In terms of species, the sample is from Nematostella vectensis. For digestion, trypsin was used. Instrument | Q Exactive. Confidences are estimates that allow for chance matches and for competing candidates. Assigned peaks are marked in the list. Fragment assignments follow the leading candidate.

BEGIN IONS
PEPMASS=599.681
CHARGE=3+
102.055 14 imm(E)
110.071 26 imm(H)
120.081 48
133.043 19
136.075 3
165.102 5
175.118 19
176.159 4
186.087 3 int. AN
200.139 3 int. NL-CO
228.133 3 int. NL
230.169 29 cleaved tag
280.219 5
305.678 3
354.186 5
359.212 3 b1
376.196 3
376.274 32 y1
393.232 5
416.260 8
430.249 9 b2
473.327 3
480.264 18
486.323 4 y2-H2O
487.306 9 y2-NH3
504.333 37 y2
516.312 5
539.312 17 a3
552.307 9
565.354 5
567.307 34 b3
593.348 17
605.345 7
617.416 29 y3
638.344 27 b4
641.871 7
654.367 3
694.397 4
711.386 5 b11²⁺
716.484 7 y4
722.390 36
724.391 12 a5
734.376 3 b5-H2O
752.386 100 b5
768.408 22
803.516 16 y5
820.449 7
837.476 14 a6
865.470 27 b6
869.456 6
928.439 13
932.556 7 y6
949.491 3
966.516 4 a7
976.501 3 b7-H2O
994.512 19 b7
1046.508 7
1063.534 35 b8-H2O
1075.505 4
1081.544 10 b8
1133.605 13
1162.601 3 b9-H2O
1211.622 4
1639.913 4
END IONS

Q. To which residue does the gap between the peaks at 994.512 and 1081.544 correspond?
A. The residue matching the gap of 87.032 is serine (S), residue mass 87.032.

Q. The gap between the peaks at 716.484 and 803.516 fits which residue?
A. Difference 87.032, in line with serine (S) (residue mass 87.032).

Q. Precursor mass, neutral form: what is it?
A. Mass (neutral) 1796.021 Da, computed as (m/z − 1.00728) × 3.

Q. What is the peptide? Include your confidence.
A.
* [TMT6plex]-EAHANLESVIQK[TMT6plex] | almost certain

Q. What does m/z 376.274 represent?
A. Ion: y1. m/z: 376.274. Corresponds to the last residue (K), charge 1+.

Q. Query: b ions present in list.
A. b1, b2, b3, b4, b5, b6, b7, b8 and b11.